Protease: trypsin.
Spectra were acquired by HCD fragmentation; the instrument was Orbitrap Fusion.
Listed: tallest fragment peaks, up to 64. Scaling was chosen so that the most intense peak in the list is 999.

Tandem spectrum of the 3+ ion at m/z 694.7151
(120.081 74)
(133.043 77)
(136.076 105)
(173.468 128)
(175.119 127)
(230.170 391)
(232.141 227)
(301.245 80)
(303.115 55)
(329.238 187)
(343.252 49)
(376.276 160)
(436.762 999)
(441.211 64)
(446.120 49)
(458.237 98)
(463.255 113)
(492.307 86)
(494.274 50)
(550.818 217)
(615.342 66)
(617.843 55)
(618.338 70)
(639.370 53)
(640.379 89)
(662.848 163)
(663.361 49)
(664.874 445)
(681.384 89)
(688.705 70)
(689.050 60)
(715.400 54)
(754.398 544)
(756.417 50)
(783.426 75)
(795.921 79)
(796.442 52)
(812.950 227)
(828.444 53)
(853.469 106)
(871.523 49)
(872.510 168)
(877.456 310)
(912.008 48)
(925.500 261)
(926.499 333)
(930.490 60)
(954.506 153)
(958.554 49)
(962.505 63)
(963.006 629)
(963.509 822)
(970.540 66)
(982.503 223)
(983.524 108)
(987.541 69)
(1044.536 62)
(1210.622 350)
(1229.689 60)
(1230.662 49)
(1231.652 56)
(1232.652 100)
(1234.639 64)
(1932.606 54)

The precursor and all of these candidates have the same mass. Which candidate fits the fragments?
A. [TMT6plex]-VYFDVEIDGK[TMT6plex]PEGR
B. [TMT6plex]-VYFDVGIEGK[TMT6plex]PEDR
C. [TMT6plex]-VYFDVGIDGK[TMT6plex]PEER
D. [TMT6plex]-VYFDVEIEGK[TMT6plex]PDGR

Answer: A
Number of matched b and y ions: 22 for A, 12 for B, 12 for C and 17 for D.

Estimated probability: 0.99
Peak annotations: 120.08 [Imm-F]; 136.08 [Imm-Y]; 175.12 [y1]; 230.17 [cleaved tag]; 232.14 [y2]; 301.25 [a1]; 329.24 [b1]; 436.76 [y6++]; 441.21 [y4-NH3]; 458.24 [y4]; 492.31 [b2]; 494.27 [y7++]; 550.82 [y8++]; 615.34 [y9++]; 639.37 [b3]; 664.87 [y10++]; 688.71 [prec-H2O+++]; 689.05 [prec-NH3+++]; 754.40 [b4]; 795.92 [y12++]; 812.95 [b10++]; 853.47 [b5]; 872.51 [y6]; 877.46 [y13++]; 954.51 [b13++]; 982.50 [b6]; 987.54 [y7]; 1210.62 [b8]; 1229.69 [y9]